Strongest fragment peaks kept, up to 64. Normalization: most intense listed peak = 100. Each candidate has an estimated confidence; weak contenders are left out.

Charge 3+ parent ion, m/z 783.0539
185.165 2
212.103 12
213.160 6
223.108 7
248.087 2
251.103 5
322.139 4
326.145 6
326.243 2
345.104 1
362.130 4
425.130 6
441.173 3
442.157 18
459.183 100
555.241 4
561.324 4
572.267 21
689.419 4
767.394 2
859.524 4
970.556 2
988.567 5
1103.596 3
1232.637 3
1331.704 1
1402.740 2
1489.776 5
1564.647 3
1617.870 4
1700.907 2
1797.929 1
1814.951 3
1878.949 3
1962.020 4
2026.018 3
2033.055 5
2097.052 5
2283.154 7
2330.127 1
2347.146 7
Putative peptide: SYAFNM[Oxidation]KSAVEDEGLKGK[Dimethyl]ISE
Reliability: moderate
Neutral mass: 2346.140 Da
Fragment ions: {"a2": 223.108, "b2": 251.103, "b3": 322.139, "y5": 561.324, "y6": 689.419, "y8": 859.524, "y9-H2O": 970.556, "y9": 988.567, "y10": 1103.596, "y11": 1232.637, "y12": 1331.704, "y13": 1402.740, "y14": 1489.776, "y15": 1617.870, "y16-CH4SO": 1700.907, "y17-CH4SO": 1814.951, "y17": 1878.949, "y18-CH4SO": 1962.020, "y18": 2026.018, "y19-CH4SO": 2033.055, "y19": 2097.052, "parent": 2347.146}

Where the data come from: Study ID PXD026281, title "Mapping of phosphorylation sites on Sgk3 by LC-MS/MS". Sample organism: Homo sapiens. Peptides were produced with Glu-C as the protease. Mass spectrometer used: Q Exactive. Note that fragments of known charge are reported as if singly charged.